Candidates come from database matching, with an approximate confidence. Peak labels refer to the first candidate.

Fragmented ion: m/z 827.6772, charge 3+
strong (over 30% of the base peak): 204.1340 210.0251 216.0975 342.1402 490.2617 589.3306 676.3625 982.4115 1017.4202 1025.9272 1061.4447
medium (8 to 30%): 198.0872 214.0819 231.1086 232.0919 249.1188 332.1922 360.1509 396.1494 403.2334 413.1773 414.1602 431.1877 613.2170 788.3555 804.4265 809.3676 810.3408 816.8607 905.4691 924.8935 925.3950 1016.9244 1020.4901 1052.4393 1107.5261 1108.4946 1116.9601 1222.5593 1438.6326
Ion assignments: 204.1340 (y2 +GK); 332.1922 (y3 +Q); 403.2334 (y4 +A); 490.2617 (y5 +S); 589.3306 (y6 +V); 676.3625 (y7 +S); 804.4265 (y8 +Q); 905.4691 (y9 +T); 1020.4901 (y10 +D); 1107.5261 (y11 +S); 1222.5593 (y12 +D); 1438.6326 (y14 +SE); 788.3555 (y15^2 +H); 816.8607 (y16^2 +G); 924.8935 (y18^2 +SE); 982.4115 (y19^2 +D); 1025.9272 (y20^2 +S); 1061.4447 (y21^2 +A); 232.0919 (b3 +SGS); 360.1509 (b4 +Q); 431.1877 (b5 +A); 1016.9244 (y20-H2O^2); 1017.4202 (y20-NH3^2); 1052.4393 (y21-H2O^2); 1116.9601 (y22-NH3^2); 214.0819 (b3-H2O); 342.1402 (b4-H2O); 413.1773 (b5-H2O); 414.1602 (b5-NH3); 198.0872 (SQ-H2O internal); 216.0975 (SQ internal); 925.3950 (y18^2 isotope)
Proposed peptide: SGSQASDSEGHSEDSDTQSVSAQGK
P(correct): 99%
Modifications: none | Molecular formula: C94H149N31O48 | Monoisotopic mass: 2480.0171 Da | Mass error: -3.0 ppm | Share of listed intensity explained: 87% | Bond coverage: 19 of 24 | Precursor neutral mass: 2480.010 Da | Peptide ends: one end was not made by the enzyme

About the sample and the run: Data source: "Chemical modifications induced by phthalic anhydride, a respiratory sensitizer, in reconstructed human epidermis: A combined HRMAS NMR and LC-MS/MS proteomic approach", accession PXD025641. Sample species: Homo sapiens. Recorded for this sample: material: reconstructed human epidermis. Proteolysis was carried out with trypsin. The peptides were measured on Q Exactive HF.